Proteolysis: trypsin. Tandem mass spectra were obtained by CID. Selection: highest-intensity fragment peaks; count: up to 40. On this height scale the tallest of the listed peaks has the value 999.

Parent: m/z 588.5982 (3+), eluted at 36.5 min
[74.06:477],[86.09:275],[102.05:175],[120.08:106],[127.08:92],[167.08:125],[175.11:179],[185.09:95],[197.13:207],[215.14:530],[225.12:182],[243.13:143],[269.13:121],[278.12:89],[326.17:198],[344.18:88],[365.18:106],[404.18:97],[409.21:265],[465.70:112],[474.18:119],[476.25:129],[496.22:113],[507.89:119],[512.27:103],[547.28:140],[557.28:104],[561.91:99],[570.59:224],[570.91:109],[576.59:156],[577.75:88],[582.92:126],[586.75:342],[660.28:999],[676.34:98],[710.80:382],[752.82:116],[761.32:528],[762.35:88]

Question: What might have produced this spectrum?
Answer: ELTTFEDDHEATAER [0.99]

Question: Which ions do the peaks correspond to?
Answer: 86.09 is imm. L/I | 102.05 is a_1 | 120.08 is imm. F | 215.14 is a_2 | 225.12 is b_2-18 | 243.13 is b_2 | 326.17 is b_3-18 | 344.18 is b_3 | 476.25 is y_4 | 507.89 is y_13^3+ | 547.28 is y_5 | 577.75 is y_10-18^2+ | 582.92 is parent-17^3+ | 586.75 is y_10^2+ | 660.28 is y_11^2+ | 676.34 is y_6 | 710.80 is y_12^2+ | 752.82 is y_13-17^2+ | 761.32 is y_13^2+